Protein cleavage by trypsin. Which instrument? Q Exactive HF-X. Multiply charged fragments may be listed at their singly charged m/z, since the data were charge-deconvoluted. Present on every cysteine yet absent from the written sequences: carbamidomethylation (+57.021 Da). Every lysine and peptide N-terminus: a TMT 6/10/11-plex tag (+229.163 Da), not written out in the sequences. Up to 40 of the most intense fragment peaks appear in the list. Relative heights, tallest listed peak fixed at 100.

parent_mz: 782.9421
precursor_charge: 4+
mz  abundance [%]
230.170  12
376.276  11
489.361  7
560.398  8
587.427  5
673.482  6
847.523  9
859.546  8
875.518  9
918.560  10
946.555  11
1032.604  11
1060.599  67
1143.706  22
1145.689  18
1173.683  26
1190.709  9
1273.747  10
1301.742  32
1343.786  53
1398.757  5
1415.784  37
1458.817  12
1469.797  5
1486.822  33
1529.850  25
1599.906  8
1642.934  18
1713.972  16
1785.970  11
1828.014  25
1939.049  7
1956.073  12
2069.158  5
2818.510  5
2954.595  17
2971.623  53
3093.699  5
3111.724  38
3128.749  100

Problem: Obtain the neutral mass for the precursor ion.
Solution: 3127.739 Da. Working: subtract the proton mass 1.00728 from the m/z, then multiply by 4.

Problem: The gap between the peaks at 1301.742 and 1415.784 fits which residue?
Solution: Subtraction gives 114.042, which matches the residue mass of asparagine (N) (114.043).

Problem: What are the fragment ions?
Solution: 376.276 = y1 | 489.361 = y2 | 560.398 = y3 | 673.482 = y4 | 859.546 = y6 | 1143.706 = y8 | 1343.786 = y10 | 1458.817 = y11 | 1529.850 = y12 | 1642.934 = y13 | 1713.972 = y14 | 1828.014 = y15 | 1956.073 = y16 | 2069.158 = y17 | 587.427 = b1 | 875.518 = b3 | 946.555 = b4 | 1060.599 = b5 | 1173.683 = b6 | 1301.742 = b7 | 1415.784 = b8 | 1486.822 = b9 | 1599.906 = b10 | 1785.970 = b12 | 1939.049 = y16-NH3 | 1398.757 = b8-NH3 | 1469.797 = b9-NH3 | 847.523 = a3 | 918.560 = a4 | 1032.604 = a5 | 1145.689 = a6 | 1273.747 = a7 | 3128.749 = p | 230.170 = whole tag

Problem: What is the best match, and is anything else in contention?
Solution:
#1 KQCANLQNAIADAEQRGELALK | 0.99